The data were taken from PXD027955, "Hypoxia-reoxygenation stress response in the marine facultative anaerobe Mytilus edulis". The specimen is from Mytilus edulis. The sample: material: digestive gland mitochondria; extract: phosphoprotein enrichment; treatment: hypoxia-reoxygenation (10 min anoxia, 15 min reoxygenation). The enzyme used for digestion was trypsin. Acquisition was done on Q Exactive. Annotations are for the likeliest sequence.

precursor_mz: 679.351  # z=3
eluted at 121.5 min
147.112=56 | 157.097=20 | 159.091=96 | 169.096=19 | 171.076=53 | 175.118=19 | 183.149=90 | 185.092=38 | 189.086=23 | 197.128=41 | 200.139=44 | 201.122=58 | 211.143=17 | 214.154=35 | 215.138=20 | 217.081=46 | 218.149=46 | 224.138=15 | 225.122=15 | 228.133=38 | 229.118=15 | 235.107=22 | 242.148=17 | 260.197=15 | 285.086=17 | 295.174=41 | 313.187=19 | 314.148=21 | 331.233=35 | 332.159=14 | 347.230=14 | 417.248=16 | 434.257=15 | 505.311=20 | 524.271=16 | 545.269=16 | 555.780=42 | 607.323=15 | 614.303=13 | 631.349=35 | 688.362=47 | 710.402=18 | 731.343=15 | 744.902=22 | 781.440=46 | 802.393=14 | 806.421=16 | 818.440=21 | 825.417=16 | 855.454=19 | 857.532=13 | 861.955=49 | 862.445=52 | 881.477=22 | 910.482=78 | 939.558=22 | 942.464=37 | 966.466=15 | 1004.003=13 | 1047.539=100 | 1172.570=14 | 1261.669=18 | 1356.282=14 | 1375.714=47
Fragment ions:
147.112  y1+
189.086  a2+
217.081  b2+
260.197  y2+
314.148  int PSF-H2O
332.159  int PSF
347.230  y3+
434.257  y4+
524.271  y9++
607.323  y16+++
688.362  y12++
710.402  y6+
744.902  y13++
781.440  y7+
818.440  y14++
861.955  y15++
910.482  y8+
1047.539  y9+
1261.669  y11+
1375.714  y12+
First choice: TDPSFINTLHEAYLSSLK 99%
Theoretical neutral mass: 2035.0262 Da; Intensity explained: 35%; Cleavages seen: 14 of 17; Species: Mytilus edulis; Observed mass: 2035.031 Da; Residues whose order the peaks leave open: T1-D2, T8-L9, Y13-L14